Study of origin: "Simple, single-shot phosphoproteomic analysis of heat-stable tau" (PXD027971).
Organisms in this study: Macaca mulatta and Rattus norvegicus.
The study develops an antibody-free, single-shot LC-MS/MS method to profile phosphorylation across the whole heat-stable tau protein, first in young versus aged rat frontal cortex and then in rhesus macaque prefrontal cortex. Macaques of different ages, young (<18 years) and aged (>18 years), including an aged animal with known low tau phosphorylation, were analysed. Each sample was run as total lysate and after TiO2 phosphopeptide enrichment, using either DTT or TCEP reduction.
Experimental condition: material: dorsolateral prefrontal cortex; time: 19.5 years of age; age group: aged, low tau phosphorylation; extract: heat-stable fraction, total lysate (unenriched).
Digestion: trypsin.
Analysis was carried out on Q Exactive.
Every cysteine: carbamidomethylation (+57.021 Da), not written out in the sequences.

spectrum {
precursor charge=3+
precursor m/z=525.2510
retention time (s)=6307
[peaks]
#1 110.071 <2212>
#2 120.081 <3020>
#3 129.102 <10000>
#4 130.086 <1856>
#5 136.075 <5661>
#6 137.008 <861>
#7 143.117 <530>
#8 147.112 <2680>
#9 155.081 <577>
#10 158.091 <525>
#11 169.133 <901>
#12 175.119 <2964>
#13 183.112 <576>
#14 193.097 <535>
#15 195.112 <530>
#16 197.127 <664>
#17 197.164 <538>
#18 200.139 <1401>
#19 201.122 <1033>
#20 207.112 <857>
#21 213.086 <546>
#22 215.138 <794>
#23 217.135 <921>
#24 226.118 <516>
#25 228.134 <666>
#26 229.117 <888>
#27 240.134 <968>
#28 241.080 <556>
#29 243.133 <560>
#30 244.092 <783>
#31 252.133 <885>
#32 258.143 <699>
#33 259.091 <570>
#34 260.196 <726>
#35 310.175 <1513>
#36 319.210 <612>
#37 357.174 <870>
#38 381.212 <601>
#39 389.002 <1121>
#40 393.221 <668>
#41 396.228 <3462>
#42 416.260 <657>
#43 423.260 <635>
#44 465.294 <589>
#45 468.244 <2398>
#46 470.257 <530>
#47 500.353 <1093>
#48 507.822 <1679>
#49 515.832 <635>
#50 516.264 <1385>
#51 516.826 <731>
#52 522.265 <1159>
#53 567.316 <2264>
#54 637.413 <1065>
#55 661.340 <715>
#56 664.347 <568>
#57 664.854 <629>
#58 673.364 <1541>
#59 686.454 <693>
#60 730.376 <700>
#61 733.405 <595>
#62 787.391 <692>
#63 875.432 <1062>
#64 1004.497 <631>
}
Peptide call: QDILDDSGYVSAYK - firm, 99%
Chemical formula: C69H104N16O26
Bond coverage: 10 of 13
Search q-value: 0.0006
Measured neutral mass: 1572.731 Da
Peak labels: 129.102 y1-H2O; 130.086 y1-NH3; 136.075 Y immonium; 147.112 y1; 240.134 internal VSA-H2O; 244.092 b2; 258.143 internal VSA; 310.175 y2; 357.174 b3; 381.212 y3; 468.244 y4; 470.257 b4; 567.316 y5; 730.376 y6; 787.391 y7